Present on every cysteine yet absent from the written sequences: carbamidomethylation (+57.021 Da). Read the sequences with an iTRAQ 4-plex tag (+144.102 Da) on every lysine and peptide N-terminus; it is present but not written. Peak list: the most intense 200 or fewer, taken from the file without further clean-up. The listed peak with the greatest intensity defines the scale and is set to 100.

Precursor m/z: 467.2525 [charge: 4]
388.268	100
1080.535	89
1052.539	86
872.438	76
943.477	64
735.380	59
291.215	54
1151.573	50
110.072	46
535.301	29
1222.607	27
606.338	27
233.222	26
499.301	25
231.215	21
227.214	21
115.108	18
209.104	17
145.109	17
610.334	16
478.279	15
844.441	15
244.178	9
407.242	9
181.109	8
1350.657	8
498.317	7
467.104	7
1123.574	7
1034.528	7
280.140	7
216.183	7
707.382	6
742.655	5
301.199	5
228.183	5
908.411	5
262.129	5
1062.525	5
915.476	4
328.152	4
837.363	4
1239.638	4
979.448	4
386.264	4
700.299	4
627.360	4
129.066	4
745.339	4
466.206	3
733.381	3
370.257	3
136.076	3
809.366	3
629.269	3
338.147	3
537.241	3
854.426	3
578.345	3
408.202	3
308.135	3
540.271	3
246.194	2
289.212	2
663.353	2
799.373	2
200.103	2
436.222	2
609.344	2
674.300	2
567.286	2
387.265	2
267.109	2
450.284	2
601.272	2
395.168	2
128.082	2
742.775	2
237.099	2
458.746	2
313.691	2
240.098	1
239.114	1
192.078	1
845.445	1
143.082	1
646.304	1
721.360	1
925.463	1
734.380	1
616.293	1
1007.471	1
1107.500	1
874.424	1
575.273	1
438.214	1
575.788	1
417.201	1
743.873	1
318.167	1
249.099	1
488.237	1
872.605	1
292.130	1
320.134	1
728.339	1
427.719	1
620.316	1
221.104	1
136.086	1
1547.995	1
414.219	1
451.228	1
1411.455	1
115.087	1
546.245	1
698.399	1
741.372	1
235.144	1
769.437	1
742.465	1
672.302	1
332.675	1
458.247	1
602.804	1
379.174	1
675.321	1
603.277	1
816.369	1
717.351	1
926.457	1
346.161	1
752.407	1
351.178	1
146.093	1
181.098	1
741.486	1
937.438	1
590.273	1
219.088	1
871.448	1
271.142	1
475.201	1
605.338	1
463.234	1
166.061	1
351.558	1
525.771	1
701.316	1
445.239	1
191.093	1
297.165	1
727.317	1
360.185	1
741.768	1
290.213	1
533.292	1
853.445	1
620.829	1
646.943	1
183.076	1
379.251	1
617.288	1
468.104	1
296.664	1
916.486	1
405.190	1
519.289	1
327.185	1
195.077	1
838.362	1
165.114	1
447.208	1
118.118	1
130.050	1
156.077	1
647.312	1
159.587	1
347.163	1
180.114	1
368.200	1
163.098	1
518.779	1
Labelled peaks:
immonium H 110.072
int. AA-CO 115.087
reporter ion 115.108
int. AG 129.066
immonium Y 136.076
int. AA 143.082
cleaved tag 145.109
int. HA-CO 181.109
int. AQ 200.103
int. HA 209.104
a1 216.183
int. EH-CO 239.114
b1 244.178
int. EH-H2O 249.099
int. EH 267.109
int. AAQ 271.142
int. AHA 280.140
y1 291.215
int. YAG 292.130
int. AEH-H2O 320.134
int. AEH 338.147
int. HAH 346.161
int. AHAA 351.178
y2-H2O 370.257
y2 388.268
int. GAEH 395.168
b2 407.242
int. HAAQ 408.202
int. HAHA 417.201
b7-H2O^2+ 427.719
a3 450.284
b8-H2O^2+ 463.234
b3 478.279
y3-H2O 498.317
y3-NH3 499.301
b4 535.301
b10-H2O^2+ 567.286
a5 578.345
b11-H2O^2+ 602.804
b5 606.338
y4-NH3 627.360
y5-NH3 698.399
a6 707.382
b6 735.380
y6-NH3 769.437
a7 844.441
a7 13C 845.445
b7-H2O 854.426
b7 872.438
a8 915.476
a8 13C 916.486
b8-H2O 925.463
b8 943.477
a9 1052.539
b9-H2O 1062.525
b9 1080.535
a10 1123.574
b10 1151.573
b11 1222.607
b12 1350.657
Match: VYAGAEHAHAAQQPK
ID confidence: confident, 99%
Modifications: only the fixed ones | Theoretical neutral mass: 1864.9788 Da | Precursor error: +1.1 ppm | Matched intensity: 78% | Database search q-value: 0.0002 | Protein match: Large ribosomal subunit protein uL13 (rplM, Q5F5A5) | Taxon: Neisseria gonorrhoeae | Residues the ladder does not order: none

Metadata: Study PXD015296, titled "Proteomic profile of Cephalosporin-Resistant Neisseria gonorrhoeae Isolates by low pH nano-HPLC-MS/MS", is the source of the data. This sample is of Neisseria gonorrhoeae origin. The sample: material: cells; medium: GC agar; time: 20 h growth; extract: whole-cell lysate, tryptic peptides; itraq channels: reference strain ATCC 49226 (114) and three cephalosporin-resistant clinical isolates (115, 116, 117). Cleaved with trypsin. MS instrument: Q Exactive.